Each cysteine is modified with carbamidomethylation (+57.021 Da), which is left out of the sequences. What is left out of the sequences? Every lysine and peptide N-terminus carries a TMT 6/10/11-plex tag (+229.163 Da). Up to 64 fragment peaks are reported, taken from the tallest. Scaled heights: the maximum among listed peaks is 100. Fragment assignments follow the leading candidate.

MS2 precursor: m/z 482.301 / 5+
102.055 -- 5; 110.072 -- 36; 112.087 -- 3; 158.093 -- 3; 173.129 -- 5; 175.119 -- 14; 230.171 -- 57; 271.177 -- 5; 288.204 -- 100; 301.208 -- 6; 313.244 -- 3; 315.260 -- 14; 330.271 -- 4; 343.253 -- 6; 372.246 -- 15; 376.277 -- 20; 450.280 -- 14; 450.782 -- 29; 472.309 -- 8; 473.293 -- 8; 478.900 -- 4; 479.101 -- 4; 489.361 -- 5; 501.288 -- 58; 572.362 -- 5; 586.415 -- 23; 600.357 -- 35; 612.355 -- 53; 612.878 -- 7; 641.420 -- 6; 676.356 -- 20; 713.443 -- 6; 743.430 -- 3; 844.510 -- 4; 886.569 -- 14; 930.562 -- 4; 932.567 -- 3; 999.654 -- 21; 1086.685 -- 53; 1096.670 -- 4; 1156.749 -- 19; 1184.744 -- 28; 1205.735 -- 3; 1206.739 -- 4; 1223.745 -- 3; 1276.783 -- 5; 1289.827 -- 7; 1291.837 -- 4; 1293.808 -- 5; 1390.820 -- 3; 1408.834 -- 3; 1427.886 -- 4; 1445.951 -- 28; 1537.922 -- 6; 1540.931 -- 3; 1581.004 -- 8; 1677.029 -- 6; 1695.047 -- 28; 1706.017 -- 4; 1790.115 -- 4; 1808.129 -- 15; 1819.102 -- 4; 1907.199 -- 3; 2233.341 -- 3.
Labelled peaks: y1 = 376.277, y2 = 489.361, y3 = 586.415, y6 = 886.569, y7 = 999.654, y8 = 1086.685, y9 = 1223.745, y10 = 1581.004, y11 = 1695.047, y12 = 1808.129, y13 = 1907.199, b1 = 301.208, b2 = 372.246, b3 = 501.288, b4 = 600.357, b5 = 713.443, b7 = 1184.744, b9 = 1408.834, y9-H2O = 1205.735, y11-H2O = 1677.029, y12-H2O = 1790.115, b9-H2O = 1390.820, a3 = 473.293, a4 = 572.362, a7 = 1156.749, prec-NH3⁵⁺ = 478.900, int. NK = 472.309, imm(E) = 102.055, imm(H) = 110.072, imm(R-NH3) = 112.087, whole tag = 230.171, prec-NH3⁵⁺ M+1 = 479.101, y9-H2O M+1 = 1206.739
Best match: AAEVLNKHSLSGRPLK
Confidence: confident, 99%
Chemical formula: C99[13C]12H190N27[15N]3O28
Monoisotopic mass: 2406.4679 Da
Matched intensity: 58%
Bond coverage: 13 of 15
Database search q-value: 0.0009
From protein: Heterogeneous nuclear ribonucleoprotein M (HNRNPM, P52272)
Location: 128-143
Residues the ladder does not order: S11-R13

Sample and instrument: Species of origin: Homo sapiens. Conditions of this sample: strain: iPSC line with NKX2-1 GFP and SFTPC tdTomato reporters; material: iPSC-derived alveolar epithelial type 2 cells; genotype: doxycycline-inducible KRAS G12D in AAVS1; extract: whole proteome; tmt mix: doxycycline vs vehicle. Cleavage enzyme: trypsin. Measured on Q Exactive HF-X. Peaks come from MaxQuant's processed lists, in which most multiply charged fragments are given as 1+.